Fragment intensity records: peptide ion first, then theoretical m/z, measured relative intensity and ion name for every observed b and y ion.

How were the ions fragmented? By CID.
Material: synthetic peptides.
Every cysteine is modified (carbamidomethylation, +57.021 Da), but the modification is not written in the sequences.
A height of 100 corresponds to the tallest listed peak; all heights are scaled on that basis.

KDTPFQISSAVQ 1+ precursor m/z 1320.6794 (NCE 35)
589.2980 1 b5
717.3566 4 b6
732.3887 1 y7
830.4407 25 b7
917.4727 7 b8
976.5098 6 y9
1004.5048 7 b9
1075.5419 31 b10
1077.5575 6 y10
1174.6102 100 b11
1192.5845 2 y11

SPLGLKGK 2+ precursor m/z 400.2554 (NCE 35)
147.1128 3 y1
185.0921 26 b2
204.1343 8 y2
251.6710 1 y5²⁺
298.1761 20 b3
308.2130 38 y6²⁺
327.2027 2 b7²⁺
332.2292 9 y3
355.1976 8 b4
356.7394 76 y7²⁺
445.3133 12 y4
468.2816 7 b5
502.3347 100 y5
596.3766 5 b6
615.4188 59 y6
653.3981 6 b7
712.4716 2 y7

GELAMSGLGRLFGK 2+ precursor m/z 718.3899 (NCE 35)
204.1343 2 y2
300.1554 18 b3
351.2027 19 y3
371.1925 15 b4
395.7503 2 y7²⁺
424.2610 1 y8²⁺
464.2867 10 y4
467.7771 5 y9²⁺
486.7502 2 b10²⁺
502.2330 4 b5
533.2973 28 y10²⁺
543.2922 3 b11²⁺
568.8159 51 y11²⁺
589.2650 6 b6
616.8264 7 b12²⁺
620.3879 11 y5
625.3579 95 y12²⁺
645.3372 2 b13²⁺
646.2865 5 b7
677.4093 53 y6
689.8792 15 y13²⁺
759.3705 4 b8
790.4934 19 y7
847.5148 60 y8
934.5469 100 y9
972.4931 22 b10
1065.5874 47 y10
1085.5771 34 b11
1136.6245 21 y11
1232.6456 47 b12
1249.7085 4 y12
1289.6671 18 b13

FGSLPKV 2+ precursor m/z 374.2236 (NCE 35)
118.0863 6 y1
205.0972 65 b2
246.1812 7 y2
272.1787 2 y5²⁺
292.1292 25 b3
315.6841 12 b6²⁺
343.2340 86 y3
405.2133 12 b4
456.3181 21 y4
502.2660 5 b5
543.3501 100 y5
600.3715 52 y6
630.3610 17 b6